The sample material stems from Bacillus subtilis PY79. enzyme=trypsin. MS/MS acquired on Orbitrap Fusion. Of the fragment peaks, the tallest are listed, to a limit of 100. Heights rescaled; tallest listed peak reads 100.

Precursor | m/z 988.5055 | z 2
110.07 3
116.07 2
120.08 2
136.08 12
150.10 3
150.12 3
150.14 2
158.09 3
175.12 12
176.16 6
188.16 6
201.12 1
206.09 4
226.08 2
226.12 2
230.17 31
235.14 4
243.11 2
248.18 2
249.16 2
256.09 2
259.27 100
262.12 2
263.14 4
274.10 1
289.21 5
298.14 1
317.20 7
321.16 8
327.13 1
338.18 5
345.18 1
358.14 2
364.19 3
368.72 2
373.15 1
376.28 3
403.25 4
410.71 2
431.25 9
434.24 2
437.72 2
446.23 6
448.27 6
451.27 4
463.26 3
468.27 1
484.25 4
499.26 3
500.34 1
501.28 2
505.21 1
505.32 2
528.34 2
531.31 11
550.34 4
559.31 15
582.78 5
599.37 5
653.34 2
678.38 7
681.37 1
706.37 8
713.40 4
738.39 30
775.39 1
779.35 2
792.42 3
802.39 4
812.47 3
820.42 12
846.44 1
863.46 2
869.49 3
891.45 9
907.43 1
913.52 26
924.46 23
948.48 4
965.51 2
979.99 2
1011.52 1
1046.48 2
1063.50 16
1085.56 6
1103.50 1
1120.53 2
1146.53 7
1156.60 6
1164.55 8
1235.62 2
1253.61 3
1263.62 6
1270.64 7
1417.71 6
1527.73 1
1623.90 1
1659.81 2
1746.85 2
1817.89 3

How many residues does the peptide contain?
The peptide is 15 residues long.

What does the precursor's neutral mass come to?
Taking the proton mass 1.00728 off the m/z and then multiplying by 2 gives 1974.996 Da.

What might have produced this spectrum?
(+229.16)-SNQFNAGDTVYVIYR (confidence 0.99)

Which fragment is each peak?
imm(F) at 120.08, imm(Y) at 136.08, y1-NH3 at 158.09, y1 at 175.12, int(TV) at 201.12, whole tag at 230.17, int(VY-CO) at 235.14, int(NQ) at 243.11, int(GDT-H2O) at 256.09, int(FN) at 262.12, int(VY) at 263.14, int(GDT) at 274.10, a1 at 289.21, b1 at 317.20, y2-NH3 at 321.16, y2 at 338.18, int(NAGD) at 358.14, int(TVY) at 364.19, a2 at 403.25, b2 at 431.25, y3-NH3 at 434.24, y3 at 451.27, int(TVYV) at 463.26, a3 at 531.31, y4 at 550.34, b3 at 559.31, a4 at 678.38, b4 at 706.37, y5 at 713.40, a5 at 792.42, y6 at 812.47, b5 at 820.42, a6 at 863.46, b6 at 891.45, y7 at 913.52, b7 at 948.48, precursor-NH3 2+ at 979.99, y8-NH3 at 1011.52, b8-NH3 at 1046.48, b8 at 1063.50, y9 at 1085.56, b9-H2O at 1146.53, y10 at 1156.60, b9 at 1164.55, a10 at 1235.62, y11-NH3 at 1253.61, b10 at 1263.62, y11 at 1270.64, y12 at 1417.71, y14 at 1659.81